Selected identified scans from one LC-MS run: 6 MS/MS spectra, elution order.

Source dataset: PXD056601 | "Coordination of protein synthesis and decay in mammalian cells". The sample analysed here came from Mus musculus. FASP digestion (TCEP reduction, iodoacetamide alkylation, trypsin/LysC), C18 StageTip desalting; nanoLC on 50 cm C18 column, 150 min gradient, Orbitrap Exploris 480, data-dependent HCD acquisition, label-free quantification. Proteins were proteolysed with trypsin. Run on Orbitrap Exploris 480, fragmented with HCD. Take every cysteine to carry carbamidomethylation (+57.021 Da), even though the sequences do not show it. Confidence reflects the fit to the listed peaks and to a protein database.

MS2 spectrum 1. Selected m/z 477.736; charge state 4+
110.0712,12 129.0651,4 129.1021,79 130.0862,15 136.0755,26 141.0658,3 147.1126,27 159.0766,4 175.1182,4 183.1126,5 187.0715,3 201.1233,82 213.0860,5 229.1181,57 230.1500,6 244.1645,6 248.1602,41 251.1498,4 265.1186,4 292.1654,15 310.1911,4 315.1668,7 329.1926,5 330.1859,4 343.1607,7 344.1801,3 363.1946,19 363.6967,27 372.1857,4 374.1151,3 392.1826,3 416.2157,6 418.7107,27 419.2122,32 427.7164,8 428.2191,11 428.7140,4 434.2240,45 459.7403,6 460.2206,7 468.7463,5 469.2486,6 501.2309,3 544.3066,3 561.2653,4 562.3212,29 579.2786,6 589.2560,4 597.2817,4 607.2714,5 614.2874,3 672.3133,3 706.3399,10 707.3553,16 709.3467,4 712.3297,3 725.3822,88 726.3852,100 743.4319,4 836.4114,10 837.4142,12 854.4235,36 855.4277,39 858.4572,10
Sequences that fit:
* GEKGEPGGAGADGVPGKDGPR, fairly confident
Peak labels:
110.0712,12[unknown] 129.0651,4[unknown] 129.1021,79[unknown] 130.0862,15[unknown] 136.0755,26[unknown] 141.0658,3[unknown] 147.1126,27[unknown] 159.0766,4[a2] 175.1182,4[y1] 183.1126,5[unknown] 187.0715,3[b2] 201.1233,82[unknown] 213.0860,5[unknown] 229.1181,57[unknown] 230.1500,6[unknown] 244.1645,6[unknown] 248.1602,41[unknown] 251.1498,4[unknown] 265.1186,4[unknown] 292.1654,15[unknown] 310.1911,4[unknown] 315.1668,7[b3] 329.1926,5[y3] 330.1859,4[unknown] 343.1607,7[unknown] 344.1801,3[unknown] 363.1946,19[unknown] 363.6967,27[y7^2] 372.1857,4[b4] 374.1151,3[unknown] 392.1826,3[b9^2] 416.2157,6[unknown] 418.7107,27[unknown] 419.2122,32[unknown] 427.7164,8[unknown] 428.2191,11[unknown] 428.7140,4[unknown] 434.2240,45[unknown] 459.7403,6[unknown] 460.2206,7[unknown] 468.7463,5[unknown] 469.2486,6[unknown] 501.2309,3[b5] 544.3066,3[unknown] 561.2653,4[unknown] 562.3212,29[unknown] 579.2786,6[unknown] 589.2560,4[unknown] 597.2817,4[unknown] 607.2714,5[unknown] 614.2874,3[unknown] 672.3133,3[unknown] 706.3399,10[unknown] 707.3553,16[unknown] 709.3467,4[unknown] 712.3297,3[b8] 725.3822,88[unknown] 726.3852,100[y7] 743.4319,4[unknown] 836.4114,10[unknown] 837.4142,12[unknown] 854.4235,36[unknown] 855.4277,39[unknown] 858.4572,10[unknown]

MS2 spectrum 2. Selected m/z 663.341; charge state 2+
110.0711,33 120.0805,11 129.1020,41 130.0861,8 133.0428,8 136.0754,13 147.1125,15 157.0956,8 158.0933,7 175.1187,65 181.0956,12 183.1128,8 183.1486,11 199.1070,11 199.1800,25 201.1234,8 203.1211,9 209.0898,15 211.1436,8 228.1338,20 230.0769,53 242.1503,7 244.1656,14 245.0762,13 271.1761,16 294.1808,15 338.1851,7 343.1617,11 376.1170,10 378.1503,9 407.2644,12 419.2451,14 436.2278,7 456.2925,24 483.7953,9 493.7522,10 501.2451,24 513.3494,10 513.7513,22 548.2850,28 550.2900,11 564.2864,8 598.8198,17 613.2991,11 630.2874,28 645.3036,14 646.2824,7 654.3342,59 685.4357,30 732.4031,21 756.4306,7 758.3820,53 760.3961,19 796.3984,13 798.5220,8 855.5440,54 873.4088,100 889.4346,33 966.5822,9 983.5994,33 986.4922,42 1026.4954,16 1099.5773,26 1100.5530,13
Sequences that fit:
* EPLIDKEYYR, confident
Peak labels:
110.0711,33[unknown] 120.0805,11[unknown] 129.1020,41[unknown] 130.0861,8[unknown] 133.0428,8[unknown] 136.0754,13[imm(Y)] 147.1125,15[unknown] 157.0956,8[unknown] 158.0933,7[y1-NH3] 175.1187,65[y1] 181.0956,12[unknown] 183.1128,8[unknown] 183.1486,11[unknown] 199.1070,11[a2] 199.1800,25[unknown] 201.1234,8[unknown] 203.1211,9[unknown] 209.0898,15[b2-H2O] 211.1436,8[unknown] 228.1338,20[unknown] 230.0769,53[unknown] 242.1503,7[unknown] 244.1656,14[unknown] 245.0762,13[unknown] 271.1761,16[unknown] 294.1808,15[unknown] 338.1851,7[y2] 343.1617,11[unknown] 376.1170,10[unknown] 378.1503,9[unknown] 407.2644,12[unknown] 419.2451,14[unknown] 436.2278,7[unknown] 456.2925,24[unknown] 483.7953,9[unknown] 493.7522,10[y7^2] 501.2451,24[y3] 513.3494,10[unknown] 513.7513,22[unknown] 548.2850,28[unknown] 550.2900,11[y8^2] 564.2864,8[unknown] 598.8198,17[y9^2] 613.2991,11[unknown] 630.2874,28[y4] 645.3036,14[unknown] 646.2824,7[unknown] 654.3342,59[prec-H2O^2] 685.4357,30[unknown] 732.4031,21[unknown] 756.4306,7[unknown] 758.3820,53[y5] 760.3961,19[unknown] 796.3984,13[unknown] 798.5220,8[unknown] 855.5440,54[unknown] 873.4088,100[y6] 889.4346,33[unknown] 966.5822,9[unknown] 983.5994,33[unknown] 986.4922,42[y7] 1026.4954,16[unknown] 1099.5773,26[y8] 1100.5530,13[unknown]

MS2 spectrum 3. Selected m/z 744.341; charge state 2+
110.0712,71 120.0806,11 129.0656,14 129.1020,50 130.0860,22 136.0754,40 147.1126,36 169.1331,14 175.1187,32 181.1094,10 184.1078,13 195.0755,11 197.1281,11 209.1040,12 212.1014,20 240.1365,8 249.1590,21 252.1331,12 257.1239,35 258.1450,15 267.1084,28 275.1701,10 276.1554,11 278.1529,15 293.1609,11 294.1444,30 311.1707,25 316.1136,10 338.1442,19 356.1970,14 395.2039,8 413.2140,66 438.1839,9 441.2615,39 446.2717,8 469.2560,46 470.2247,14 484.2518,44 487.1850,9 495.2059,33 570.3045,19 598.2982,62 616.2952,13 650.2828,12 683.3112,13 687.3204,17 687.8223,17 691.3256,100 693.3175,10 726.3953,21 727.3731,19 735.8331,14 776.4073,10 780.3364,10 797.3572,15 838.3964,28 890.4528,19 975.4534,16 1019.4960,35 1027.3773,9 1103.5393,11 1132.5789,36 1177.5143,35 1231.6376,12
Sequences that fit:
* NPVSDHFPVGCMK, confident
Peak labels:
110.0712,71[imm(H)] 120.0806,11[imm(F)] 129.0656,14[unknown] 129.1020,50[y1-H2O] 130.0860,22[y1-NH3] 136.0754,40[unknown] 147.1126,36[y1] 169.1331,14[unknown] 175.1187,32[unknown] 181.1094,10[unknown] 184.1078,13[a2] 195.0755,11[b2-NH3] 197.1281,11[unknown] 209.1040,12[unknown] 212.1014,20[b2] 240.1365,8[unknown] 249.1590,21[unknown] 252.1331,12[unknown] 257.1239,35[unknown] 258.1450,15[unknown] 267.1084,28[unknown] 275.1701,10[unknown] 276.1554,11[unknown] 278.1529,15[y2] 293.1609,11[b3-H2O] 294.1444,30[b3-NH3] 311.1707,25[b3] 316.1136,10[unknown] 338.1442,19[unknown] 356.1970,14[unknown] 395.2039,8[unknown] 413.2140,66[unknown] 438.1839,9[y3] 441.2615,39[unknown] 446.2717,8[unknown] 469.2560,46[unknown] 470.2247,14[unknown] 484.2518,44[unknown] 487.1850,9[unknown] 495.2059,33[y4] 570.3045,19[unknown] 598.2982,62[unknown] 616.2952,13[unknown] 650.2828,12[b6] 683.3112,13[int(PVSDHF)] 687.3204,17[y12^2] 687.8223,17[y12^2 isotope] 691.3256,100[y6] 693.3175,10[unknown] 726.3953,21[unknown] 727.3731,19[unknown] 735.8331,14[prec-NH3^2] 776.4073,10[unknown] 780.3364,10[b7-NH3] 797.3572,15[b7] 838.3964,28[y7] 890.4528,19[unknown] 975.4534,16[y8] 1019.4960,35[unknown] 1027.3773,9[unknown] 1103.5393,11[unknown] 1132.5789,36[unknown] 1177.5143,35[y10] 1231.6376,12[unknown]
Probable second peptide in the scan: GAQVIENCAVTGIR, charge 2, m/z 744.39; its peaks: b2 = 129.0656 | y1 = 175.1187 | b3 = 257.1239 | y4 = 446.2717 | y7 = 776.4073 | y8 = 890.4528 | y9 = 1019.4960 | y10 = 1132.5789 | y11 = 1231.6376

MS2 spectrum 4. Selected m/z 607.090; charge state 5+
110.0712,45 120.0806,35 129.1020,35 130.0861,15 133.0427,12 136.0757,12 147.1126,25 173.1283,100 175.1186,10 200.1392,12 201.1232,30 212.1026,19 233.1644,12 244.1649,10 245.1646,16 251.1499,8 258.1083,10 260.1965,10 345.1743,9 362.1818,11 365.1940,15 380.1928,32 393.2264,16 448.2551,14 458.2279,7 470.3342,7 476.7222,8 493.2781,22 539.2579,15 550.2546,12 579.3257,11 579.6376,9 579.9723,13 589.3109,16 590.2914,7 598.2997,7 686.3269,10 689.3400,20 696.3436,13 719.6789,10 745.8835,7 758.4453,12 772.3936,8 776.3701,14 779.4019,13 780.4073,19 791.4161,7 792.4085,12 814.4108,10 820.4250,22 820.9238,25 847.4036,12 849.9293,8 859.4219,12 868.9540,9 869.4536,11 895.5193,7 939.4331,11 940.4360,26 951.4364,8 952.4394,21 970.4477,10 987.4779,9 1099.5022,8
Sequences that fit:
* TVSSTPNSTAEEEAHDLTEHHNSSPLLK, fairly confident
Peak labels:
110.0712,45[imm(H)] 120.0806,35[unknown] 129.1020,35[y1-H2O] 130.0861,15[y1-NH3] 133.0427,12[unknown] 136.0757,12[unknown] 147.1126,25[y1] 173.1283,100[a2] 175.1186,10[unknown] 200.1392,12[unknown] 201.1232,30[b2] 212.1026,19[unknown] 233.1644,12[unknown] 244.1649,10[unknown] 245.1646,16[unknown] 251.1499,8[unknown] 258.1083,10[unknown] 260.1965,10[y2] 345.1743,9[unknown] 362.1818,11[unknown] 365.1940,15[unknown] 380.1928,32[unknown] 393.2264,16[unknown] 448.2551,14[y8^2] 458.2279,7[b5-H2O] 470.3342,7[y4] 476.7222,8[unknown] 493.2781,22[unknown] 539.2579,15[unknown] 550.2546,12[unknown] 579.3257,11[unknown] 579.6376,9[unknown] 579.9723,13[unknown] 589.3109,16[unknown] 590.2914,7[unknown] 598.2997,7[unknown] 686.3269,10[unknown] 689.3400,20[unknown] 696.3436,13[unknown] 719.6789,10[y19^3] 745.8835,7[y13^2] 758.4453,12[y7] 772.3936,8[unknown] 776.3701,14[unknown] 779.4019,13[unknown] 780.4073,19[unknown] 791.4161,7[unknown] 792.4085,12[unknown] 814.4108,10[y14^2] 820.4250,22[unknown] 820.9238,25[unknown] 847.4036,12[unknown] 849.9293,8[y15^2] 859.4219,12[unknown] 868.9540,9[unknown] 869.4536,11[unknown] 895.5193,7[unknown] 939.4331,11[unknown] 940.4360,26[unknown] 951.4364,8[unknown] 952.4394,21[unknown] 970.4477,10[unknown] 987.4779,9[unknown] 1099.5022,8[unknown]

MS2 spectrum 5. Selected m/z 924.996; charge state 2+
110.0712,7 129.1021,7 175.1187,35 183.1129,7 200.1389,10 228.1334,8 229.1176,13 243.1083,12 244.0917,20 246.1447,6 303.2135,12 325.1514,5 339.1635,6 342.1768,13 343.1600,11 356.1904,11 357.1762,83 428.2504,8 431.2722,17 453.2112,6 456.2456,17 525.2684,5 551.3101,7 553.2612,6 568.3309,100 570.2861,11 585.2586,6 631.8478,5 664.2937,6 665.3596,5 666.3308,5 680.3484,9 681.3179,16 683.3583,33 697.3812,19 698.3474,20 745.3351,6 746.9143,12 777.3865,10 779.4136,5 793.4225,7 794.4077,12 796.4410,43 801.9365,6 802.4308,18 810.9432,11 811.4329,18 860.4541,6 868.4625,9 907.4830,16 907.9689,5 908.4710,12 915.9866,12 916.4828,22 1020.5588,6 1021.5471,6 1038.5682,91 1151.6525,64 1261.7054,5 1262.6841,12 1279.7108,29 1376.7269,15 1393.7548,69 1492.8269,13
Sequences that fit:
* IDQVNQLLELDHQKR, confident
Peak labels:
110.0712,7[imm(H)] 129.1021,7[unknown] 175.1187,35[y1] 183.1129,7[unknown] 200.1389,10[int(QV-CO)] 228.1334,8[int(QV)] 229.1176,13[b2] 243.1083,12[int(NQ)] 244.0917,20[int(DQ)] 246.1447,6[unknown] 303.2135,12[y2] 325.1514,5[unknown] 339.1635,6[b3-H2O] 342.1768,13[int(QVN)] 343.1600,11[int(DQV)] 356.1904,11[int(NQL)] 357.1762,83[b3] 428.2504,8[a4] 431.2722,17[y3] 453.2112,6[unknown] 456.2456,17[b4] 525.2684,5[unknown] 551.3101,7[y4-NH3] 553.2612,6[b5-NH3] 568.3309,100[y4] 570.2861,11[b5] 585.2586,6[unknown] 631.8478,5[y10-NH3^2] 664.2937,6[unknown] 665.3596,5[unknown] 666.3308,5[y5-NH3] 680.3484,9[unknown] 681.3179,16[b6-NH3] 683.3583,33[y5] 697.3812,19[y11^2] 698.3474,20[b6] 745.3351,6[unknown] 746.9143,12[y12^2] 777.3865,10[unknown] 779.4136,5[y6-NH3] 793.4225,7[b7-H2O] 794.4077,12[b7-NH3] 796.4410,43[y6] 801.9365,6[y13-H2O^2] 802.4308,18[y13-NH3^2] 810.9432,11[y13^2] 811.4329,18[b7] 860.4541,6[unknown] 868.4625,9[y14^2] 907.4830,16[b8-NH3] 907.9689,5[unknown] 908.4710,12[unknown] 915.9866,12[prec-H2O^2] 916.4828,22[prec-NH3^2] 1020.5588,6[y8-H2O] 1021.5471,6[y8-NH3] 1038.5682,91[y8] 1151.6525,64[y9] 1261.7054,5[y10-H2O] 1262.6841,12[y10-NH3] 1279.7108,29[y10] 1376.7269,15[y11-NH3] 1393.7548,69[y11] 1492.8269,13[y12]

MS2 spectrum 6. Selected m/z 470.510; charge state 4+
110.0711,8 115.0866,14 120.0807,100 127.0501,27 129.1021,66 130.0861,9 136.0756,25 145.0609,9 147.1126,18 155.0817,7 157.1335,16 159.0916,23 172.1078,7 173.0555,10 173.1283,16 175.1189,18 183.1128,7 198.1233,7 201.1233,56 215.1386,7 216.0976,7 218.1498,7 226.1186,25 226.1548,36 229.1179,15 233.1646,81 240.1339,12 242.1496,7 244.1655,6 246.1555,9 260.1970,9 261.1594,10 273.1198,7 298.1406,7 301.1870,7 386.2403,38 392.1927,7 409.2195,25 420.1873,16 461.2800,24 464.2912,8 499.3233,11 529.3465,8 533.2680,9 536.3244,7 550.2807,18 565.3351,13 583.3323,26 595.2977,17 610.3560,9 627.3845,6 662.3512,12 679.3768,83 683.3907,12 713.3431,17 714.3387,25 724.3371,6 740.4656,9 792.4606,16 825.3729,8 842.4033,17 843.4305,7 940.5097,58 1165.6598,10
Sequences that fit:
* GDLDISIPKPEGDLKGPK, fairly confident
Peak labels:
110.0711,8[unknown] 115.0866,14[unknown] 120.0807,100[unknown] 127.0501,27[unknown] 129.1021,66[y1-H2O] 130.0861,9[y1-NH3] 136.0756,25[unknown] 145.0609,9[a2] 147.1126,18[y1] 155.0817,7[unknown] 157.1335,16[unknown] 159.0916,23[unknown] 172.1078,7[unknown] 173.0555,10[b2] 173.1283,16[unknown] 175.1189,18[unknown] 183.1128,7[unknown] 198.1233,7[unknown] 201.1233,56[unknown] 215.1386,7[unknown] 216.0976,7[unknown] 218.1498,7[unknown] 226.1186,25[unknown] 226.1548,36[y2-H2O] 229.1179,15[unknown] 233.1646,81[unknown] 240.1339,12[unknown] 242.1496,7[unknown] 244.1655,6[y2] 246.1555,9[unknown] 260.1970,9[unknown] 261.1594,10[unknown] 273.1198,7[unknown] 298.1406,7[unknown] 301.1870,7[y3] 386.2403,38[unknown] 392.1927,7[unknown] 409.2195,25[unknown] 420.1873,16[unknown] 461.2800,24[unknown] 464.2912,8[unknown] 499.3233,11[unknown] 529.3465,8[unknown] 533.2680,9[unknown] 536.3244,7[unknown] 550.2807,18[unknown] 565.3351,13[unknown] 583.3323,26[y11^2] 595.2977,17[unknown] 610.3560,9[unknown] 627.3845,6[unknown] 662.3512,12[unknown] 679.3768,83[unknown] 683.3907,12[y13^2] 713.3431,17[unknown] 714.3387,25[unknown] 724.3371,6[unknown] 740.4656,9[unknown] 792.4606,16[unknown] 825.3729,8[unknown] 842.4033,17[unknown] 843.4305,7[unknown] 940.5097,58[y9] 1165.6598,10[y11]